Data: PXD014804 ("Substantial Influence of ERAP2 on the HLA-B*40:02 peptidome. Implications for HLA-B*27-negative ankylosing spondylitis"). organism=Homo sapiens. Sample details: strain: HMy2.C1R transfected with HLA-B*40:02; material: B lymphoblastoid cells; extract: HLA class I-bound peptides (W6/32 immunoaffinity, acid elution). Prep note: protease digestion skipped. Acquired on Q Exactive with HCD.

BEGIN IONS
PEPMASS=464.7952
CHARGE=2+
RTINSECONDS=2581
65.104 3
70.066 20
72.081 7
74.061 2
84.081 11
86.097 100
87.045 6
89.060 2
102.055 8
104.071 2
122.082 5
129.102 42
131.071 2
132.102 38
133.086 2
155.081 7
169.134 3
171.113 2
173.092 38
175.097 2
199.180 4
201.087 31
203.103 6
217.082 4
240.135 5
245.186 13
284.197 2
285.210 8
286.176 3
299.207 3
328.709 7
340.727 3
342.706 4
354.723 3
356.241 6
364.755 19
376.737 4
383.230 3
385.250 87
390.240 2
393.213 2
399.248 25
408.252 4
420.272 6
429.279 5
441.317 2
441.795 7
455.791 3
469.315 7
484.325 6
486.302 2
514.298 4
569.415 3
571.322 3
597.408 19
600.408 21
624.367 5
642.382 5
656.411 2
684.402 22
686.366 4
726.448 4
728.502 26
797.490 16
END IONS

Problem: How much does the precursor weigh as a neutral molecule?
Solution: From (m/z − 1.00728) × 2 we get 927.576 Da.

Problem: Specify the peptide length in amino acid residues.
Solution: The peptide has 9 residues.

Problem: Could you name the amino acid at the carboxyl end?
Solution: Leucine or isoleucine, i.e. L/I.

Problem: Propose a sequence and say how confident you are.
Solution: {"AEKGKGLIL": "almost certain, 99%"}

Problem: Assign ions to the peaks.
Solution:
y1 +L	132.102
y2 +I	245.186
y6	600.408
y7 +K	728.502
y7^2	364.755
y8^2 +E	429.279
b2 +AE	201.087
b5 +KGK	514.298
b6 +G	571.322
b7 +L	684.402
b7^2	342.706
b8 +I	797.490
b8^2	399.248
y7-NH3^2	356.241
y8-H2O^2	420.272
b8-H2O^2	390.240
a2	173.092
a5	486.302
a7	656.411
parent-H2O^2	455.791
internal-GL	171.113
internal-GLI	284.197
internal-KGL	299.207
immonium K-NH3	84.081
immonium L/I	86.097
immonium E	102.055

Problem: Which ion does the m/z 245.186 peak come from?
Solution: The ion y2 accounts for m/z 245.186: the last 2 residues (IL), charge 1+.

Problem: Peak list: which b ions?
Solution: b2, b5, b6, b7 and b8.

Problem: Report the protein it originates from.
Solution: Guanylate cyclase soluble subunit beta-1 (GUCY1B1, Q02153), residues 125 to 133.

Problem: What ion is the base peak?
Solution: Assignment for m/z 86.097: immonium L/I, i.e. the immonium ion of leucine or isoleucine.